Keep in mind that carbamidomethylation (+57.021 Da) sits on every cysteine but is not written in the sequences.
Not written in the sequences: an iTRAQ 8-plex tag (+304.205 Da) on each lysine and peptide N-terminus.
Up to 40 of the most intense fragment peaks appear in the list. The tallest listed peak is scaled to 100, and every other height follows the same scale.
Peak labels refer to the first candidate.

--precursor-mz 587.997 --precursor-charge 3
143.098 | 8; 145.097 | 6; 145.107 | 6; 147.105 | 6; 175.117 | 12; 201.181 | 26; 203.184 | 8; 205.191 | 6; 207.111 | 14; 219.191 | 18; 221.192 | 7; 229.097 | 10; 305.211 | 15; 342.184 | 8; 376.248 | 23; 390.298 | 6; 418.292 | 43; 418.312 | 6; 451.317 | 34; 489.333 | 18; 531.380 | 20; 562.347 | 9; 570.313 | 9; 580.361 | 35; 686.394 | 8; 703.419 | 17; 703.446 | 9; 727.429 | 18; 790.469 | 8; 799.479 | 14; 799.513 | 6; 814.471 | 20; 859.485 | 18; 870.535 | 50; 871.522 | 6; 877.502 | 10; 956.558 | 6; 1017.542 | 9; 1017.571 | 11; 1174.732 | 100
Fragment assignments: 305.211 (cleaved tag); 390.298 (a1); 418.292 (b1); 451.317 (y1); 531.380 (b2); 562.347 (y2-H2O); 580.361 (y2); 703.419 (b4); 727.429 (y3); 790.469 (b5); 814.471 (y4); 859.485 (b6-H2O); 877.502 (b6); 1017.542 (b8-H2O)
Sequence: LLGDSSASFEK (firm, 99%)
Modifications: only the fixed ones
Chemical formula: C64[13C]14H128N18[15N]2O25
Calculated monoisotopic mass: 1760.9770 Da
Share of listed intensity explained: 39%
Backbone bonds with an ion: 9 of 10
Precursor neutral mass: 1760.969 Da
Stretches of unproven order: G3-D4

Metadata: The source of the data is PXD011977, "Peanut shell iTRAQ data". organism=Arachis hypogaea. The sample: run type: fraction series; material: shell; extract: high-pH reversed-phase peptide fraction; itraq channels: mixed treatment conditions. Digestion: trypsin. Which instrument? TripleTOF 5600.